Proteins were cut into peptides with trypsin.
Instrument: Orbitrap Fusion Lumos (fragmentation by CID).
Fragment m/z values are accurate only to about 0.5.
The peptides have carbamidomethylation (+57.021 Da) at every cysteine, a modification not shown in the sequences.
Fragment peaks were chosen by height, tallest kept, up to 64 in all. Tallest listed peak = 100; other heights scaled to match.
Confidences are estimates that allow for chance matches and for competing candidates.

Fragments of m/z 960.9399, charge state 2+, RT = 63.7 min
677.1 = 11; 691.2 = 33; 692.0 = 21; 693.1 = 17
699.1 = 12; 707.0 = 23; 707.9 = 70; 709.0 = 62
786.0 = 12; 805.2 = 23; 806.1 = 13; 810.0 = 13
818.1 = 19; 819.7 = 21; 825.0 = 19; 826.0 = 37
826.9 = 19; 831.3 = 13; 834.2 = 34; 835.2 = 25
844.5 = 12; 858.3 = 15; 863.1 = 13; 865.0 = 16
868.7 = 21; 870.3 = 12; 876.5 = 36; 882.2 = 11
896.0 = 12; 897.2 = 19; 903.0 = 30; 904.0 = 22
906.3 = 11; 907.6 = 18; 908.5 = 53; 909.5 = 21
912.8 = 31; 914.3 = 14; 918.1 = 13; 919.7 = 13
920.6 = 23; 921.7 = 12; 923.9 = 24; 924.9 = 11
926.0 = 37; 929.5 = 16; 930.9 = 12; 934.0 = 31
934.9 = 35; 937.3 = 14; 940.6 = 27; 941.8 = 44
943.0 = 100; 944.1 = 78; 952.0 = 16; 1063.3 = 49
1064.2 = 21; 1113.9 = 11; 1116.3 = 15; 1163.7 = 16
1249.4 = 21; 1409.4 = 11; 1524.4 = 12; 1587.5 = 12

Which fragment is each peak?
{"691.2": "y(5)", "805.2": "y(6) +N", "934.0": "y(7) +E", "1063.3": "y(8) +E", "1249.4": "y(10) +SV", "1409.4": "y(11) +C", "1524.4": "y(12) +D", "868.7": "y(14)(2+) +VI", "858.3": "b(8)", "1116.3": "b(10) +EE", "952.0": "parent-H2O(2+)", "806.1": "y(6) iso1", "1064.2": "y(8) iso1"}

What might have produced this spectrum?
LAVIDCSVEENNEICR (99%)